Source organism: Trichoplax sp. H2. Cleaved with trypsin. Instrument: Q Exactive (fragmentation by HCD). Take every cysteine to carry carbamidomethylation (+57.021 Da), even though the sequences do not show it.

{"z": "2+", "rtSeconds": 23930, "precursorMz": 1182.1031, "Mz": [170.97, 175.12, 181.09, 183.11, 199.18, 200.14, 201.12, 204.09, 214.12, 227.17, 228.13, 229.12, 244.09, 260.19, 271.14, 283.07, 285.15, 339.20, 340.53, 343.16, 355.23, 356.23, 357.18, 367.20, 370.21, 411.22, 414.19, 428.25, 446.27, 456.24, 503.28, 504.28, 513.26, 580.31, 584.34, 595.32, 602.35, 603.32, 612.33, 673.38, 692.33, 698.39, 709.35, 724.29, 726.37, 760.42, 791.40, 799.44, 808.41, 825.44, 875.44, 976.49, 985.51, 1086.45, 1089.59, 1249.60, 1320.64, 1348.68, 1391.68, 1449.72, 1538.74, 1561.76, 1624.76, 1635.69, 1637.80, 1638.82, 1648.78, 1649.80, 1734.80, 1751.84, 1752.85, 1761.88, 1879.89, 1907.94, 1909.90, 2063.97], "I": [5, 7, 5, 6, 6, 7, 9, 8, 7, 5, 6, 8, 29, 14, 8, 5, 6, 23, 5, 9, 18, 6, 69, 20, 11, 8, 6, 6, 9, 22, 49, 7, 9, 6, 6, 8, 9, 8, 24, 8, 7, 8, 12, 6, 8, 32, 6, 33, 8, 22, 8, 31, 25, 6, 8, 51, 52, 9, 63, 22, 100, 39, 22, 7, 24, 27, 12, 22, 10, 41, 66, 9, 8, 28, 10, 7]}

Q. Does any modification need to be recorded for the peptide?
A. No, none to report.

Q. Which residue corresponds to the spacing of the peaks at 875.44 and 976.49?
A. It works out to 101.05, which fits threonine (T) (residue mass 101.05).

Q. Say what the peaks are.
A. y2 = 260.19, y4 = 503.28, y5 = 602.35, y6 = 673.38, y7 = 760.42, y8 = 875.44, y9 = 976.49, y10 = 1089.59, y11 = 1249.60, y12 = 1320.64, y13 = 1391.68, y14 = 1538.74, y15 = 1637.80, y16 = 1751.84, y18 = 1907.94, b2 = 229.12, b3 = 357.18, b4 = 456.24, b5 = 513.26, b6 = 612.33, b7 = 726.37, b8 = 825.44, y5-18 = 584.34, y16-17 = 1734.80, b6-17 = 595.32, b7-17 = 709.35, b8-17 = 808.41, a2 = 201.12, a4 = 428.25, internal QV-28 = 200.14, internal VN = 214.12, internal QV = 228.13, internal DQ = 244.09, internal GVN = 271.14, internal QVG = 285.15, internal DQV = 343.16, internal VGVN = 370.21, internal AVNE = 414.19, y16 13C = 1752.85

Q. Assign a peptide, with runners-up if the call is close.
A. {"LDQVGVNVFAACLTDSAVNELK": "99%"}

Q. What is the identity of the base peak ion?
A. m/z: 1538.74 | Ion: y14 | Description: the last 14 residues (FAACLTDSAVNELK), charge 1+

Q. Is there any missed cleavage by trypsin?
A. The peptide contains none.

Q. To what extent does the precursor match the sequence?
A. The m/z calculates to 1182.0992, so the error is +3.3 ppm.